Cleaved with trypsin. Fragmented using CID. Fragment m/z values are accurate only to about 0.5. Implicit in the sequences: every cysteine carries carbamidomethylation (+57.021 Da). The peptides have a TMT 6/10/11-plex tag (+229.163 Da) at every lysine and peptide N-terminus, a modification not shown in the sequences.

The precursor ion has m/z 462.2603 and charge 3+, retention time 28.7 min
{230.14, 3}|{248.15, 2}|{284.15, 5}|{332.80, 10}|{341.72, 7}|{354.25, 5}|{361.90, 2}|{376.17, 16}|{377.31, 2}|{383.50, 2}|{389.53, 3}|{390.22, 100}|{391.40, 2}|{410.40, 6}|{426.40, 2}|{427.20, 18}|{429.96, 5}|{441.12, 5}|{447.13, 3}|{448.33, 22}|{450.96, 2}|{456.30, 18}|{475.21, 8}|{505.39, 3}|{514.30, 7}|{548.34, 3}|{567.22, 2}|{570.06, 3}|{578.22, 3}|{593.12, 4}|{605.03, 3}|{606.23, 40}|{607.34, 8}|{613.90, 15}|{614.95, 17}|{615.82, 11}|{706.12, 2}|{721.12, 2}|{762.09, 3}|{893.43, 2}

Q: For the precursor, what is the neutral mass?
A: A neutral mass of 1383.759 Da follows from (m/z − 1.00728) × 3.

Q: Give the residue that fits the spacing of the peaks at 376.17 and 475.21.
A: A residue mass of 99.07, that of valine (V), matches the observed gap of 99.04.

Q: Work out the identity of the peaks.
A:
- 390.22: b4++
- 606.23: y3+
- 376.17: y1+
- 332.80: b3++
- 475.21: y2+
- 607.34: y3+ isotope
- 505.39: b6++
- 377.31: y1+ isotope

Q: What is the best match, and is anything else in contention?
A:
1. YRDDMVK | strong, 90%

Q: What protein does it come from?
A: Intracellular hyaluronan-binding protein 4 (Habp4, Q9JKS5), residues 328 to 334.

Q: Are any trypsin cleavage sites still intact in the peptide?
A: The chain stayed uncut after R2, which makes 1.

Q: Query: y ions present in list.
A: y1, y2 and y3.

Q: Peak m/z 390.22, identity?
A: m/z 390.22 corresponds to b4++, i.e. the first 4 residues (YRDD), charge 2+.